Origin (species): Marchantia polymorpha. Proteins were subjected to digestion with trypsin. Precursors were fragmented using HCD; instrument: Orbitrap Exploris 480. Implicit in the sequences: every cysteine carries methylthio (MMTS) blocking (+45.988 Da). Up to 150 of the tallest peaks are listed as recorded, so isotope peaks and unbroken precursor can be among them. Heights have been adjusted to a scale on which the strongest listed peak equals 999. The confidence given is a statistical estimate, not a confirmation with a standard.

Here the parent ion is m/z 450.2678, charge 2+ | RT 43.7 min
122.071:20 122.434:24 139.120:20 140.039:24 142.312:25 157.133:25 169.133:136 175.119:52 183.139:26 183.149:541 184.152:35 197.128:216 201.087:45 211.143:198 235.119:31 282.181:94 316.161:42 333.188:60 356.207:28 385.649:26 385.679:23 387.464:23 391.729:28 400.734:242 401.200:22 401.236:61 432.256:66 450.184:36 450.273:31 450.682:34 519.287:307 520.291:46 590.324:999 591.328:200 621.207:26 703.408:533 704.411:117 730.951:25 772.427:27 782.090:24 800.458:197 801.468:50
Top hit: VPIASVTGR
How sure: 99%
Modifications: none
Calculated mass: 898.5236 Da
Matched intensity: 88%
Bond coverage: 7 of 8
Protein match: phosphoenolpyruvate carboxykinase (ATP) (AXG93_3556s1140, A0A176WIR7)
Location: 141-149
Species: Marchantia polymorpha
Precursor neutral mass: 898.521 Da
Residues the ladder does not order: T7-G8
Fragment annotation: 590.324 [y6], 183.149 [internal PI-CO], 703.408 [y7], 519.287 [y5], 400.734 [y8^2+], 197.128 [b2], 591.328 [y6 13C], 211.143 [internal PI], 800.458 [y8], 169.133 [a2], 704.411 [y7 13C], 282.181 [internal PIA], 432.256 [y4], 401.236 [y8^2+ 13C], 333.188 [y3], 175.119 [y1], 801.468 [y8 13C], 520.291 [y5 13C], 316.161 [y3-NH3], 184.152 [internal PI-CO 13C], 391.729 [y8-H2O^2+]